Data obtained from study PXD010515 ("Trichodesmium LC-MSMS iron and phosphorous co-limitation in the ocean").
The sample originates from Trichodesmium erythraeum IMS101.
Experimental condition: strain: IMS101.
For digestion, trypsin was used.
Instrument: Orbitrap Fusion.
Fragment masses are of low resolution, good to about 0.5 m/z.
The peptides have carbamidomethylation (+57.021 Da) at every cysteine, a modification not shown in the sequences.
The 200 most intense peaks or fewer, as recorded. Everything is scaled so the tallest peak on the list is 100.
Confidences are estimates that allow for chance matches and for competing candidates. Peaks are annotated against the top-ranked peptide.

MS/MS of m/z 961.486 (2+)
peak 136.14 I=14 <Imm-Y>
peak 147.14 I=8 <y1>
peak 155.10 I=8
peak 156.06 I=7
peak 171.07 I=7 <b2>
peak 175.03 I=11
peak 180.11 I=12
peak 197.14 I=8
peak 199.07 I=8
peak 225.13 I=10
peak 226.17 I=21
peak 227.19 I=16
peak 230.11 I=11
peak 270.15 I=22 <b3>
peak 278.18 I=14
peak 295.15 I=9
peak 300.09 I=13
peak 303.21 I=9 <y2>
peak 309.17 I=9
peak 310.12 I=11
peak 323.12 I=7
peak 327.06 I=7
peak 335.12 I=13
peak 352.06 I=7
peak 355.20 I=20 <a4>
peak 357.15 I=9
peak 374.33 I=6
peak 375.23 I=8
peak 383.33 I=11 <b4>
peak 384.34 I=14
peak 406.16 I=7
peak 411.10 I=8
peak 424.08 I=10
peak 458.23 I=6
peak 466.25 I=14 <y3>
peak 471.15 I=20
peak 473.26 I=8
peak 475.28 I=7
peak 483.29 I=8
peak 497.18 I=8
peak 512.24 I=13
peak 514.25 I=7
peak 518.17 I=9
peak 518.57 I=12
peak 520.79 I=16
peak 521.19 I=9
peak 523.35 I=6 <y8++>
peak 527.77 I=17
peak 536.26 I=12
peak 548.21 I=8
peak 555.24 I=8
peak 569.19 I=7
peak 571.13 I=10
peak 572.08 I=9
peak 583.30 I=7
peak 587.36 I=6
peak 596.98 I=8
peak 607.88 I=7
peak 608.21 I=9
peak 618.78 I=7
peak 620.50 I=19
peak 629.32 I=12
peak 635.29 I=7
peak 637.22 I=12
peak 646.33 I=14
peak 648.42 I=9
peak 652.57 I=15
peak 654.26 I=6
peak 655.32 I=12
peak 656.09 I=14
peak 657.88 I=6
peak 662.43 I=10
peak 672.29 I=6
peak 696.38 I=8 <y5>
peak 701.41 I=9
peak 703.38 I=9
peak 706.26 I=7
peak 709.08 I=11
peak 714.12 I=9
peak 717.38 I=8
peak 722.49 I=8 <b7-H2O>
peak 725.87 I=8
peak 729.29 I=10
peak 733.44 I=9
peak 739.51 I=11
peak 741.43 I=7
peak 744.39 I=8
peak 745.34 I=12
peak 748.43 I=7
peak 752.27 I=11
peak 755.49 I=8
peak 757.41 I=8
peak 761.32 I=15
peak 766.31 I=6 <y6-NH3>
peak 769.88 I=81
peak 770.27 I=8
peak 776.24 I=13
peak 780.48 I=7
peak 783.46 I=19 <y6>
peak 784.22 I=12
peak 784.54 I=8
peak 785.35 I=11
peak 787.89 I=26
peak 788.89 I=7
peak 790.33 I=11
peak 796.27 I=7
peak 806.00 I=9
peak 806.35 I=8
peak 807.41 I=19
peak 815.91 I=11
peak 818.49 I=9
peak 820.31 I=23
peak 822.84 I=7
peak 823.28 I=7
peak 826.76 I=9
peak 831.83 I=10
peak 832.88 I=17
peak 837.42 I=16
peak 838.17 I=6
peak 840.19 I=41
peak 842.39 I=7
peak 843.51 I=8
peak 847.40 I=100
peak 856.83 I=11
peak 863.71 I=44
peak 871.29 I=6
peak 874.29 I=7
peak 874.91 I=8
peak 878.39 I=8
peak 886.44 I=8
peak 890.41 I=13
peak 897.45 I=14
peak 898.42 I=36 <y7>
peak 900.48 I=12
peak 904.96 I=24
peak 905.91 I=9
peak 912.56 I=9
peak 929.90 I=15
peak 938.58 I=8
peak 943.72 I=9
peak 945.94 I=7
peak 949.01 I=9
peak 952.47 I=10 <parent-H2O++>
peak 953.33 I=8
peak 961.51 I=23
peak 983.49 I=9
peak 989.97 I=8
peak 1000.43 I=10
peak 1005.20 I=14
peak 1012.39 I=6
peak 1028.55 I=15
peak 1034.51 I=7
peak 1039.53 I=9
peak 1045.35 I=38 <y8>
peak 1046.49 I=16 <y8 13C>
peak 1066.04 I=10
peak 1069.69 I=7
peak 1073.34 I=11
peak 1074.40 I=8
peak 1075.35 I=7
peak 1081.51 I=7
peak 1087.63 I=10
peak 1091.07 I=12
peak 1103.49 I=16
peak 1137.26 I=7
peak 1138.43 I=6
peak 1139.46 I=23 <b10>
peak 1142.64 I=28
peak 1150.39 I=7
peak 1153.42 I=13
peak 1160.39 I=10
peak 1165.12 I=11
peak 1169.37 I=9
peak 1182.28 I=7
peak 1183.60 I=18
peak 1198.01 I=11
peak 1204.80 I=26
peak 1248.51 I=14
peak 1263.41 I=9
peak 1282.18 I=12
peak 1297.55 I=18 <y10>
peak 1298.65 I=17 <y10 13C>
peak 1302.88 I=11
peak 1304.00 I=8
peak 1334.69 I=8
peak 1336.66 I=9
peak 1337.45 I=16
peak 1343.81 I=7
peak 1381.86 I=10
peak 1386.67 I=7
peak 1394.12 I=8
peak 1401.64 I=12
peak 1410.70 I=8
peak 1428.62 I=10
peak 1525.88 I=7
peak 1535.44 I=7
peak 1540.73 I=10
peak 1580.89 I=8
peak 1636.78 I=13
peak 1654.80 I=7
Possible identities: {"IGVLIEDHFDSTEYRK": 0.99}
Modifications: none
Elemental formula: C86H132N22O28
Calculated monoisotopic mass: 1920.9581 Da
Share of listed intensity explained: 13%
Bonds covered: 11 of 15
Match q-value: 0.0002
Source protein: ThiJ/PfpI (Tery_5019, Q10UZ3)
Position in protein: 9-24
Order not fixed by the main ion series: I1-G2, I5-E6, D7-H8, T12-E13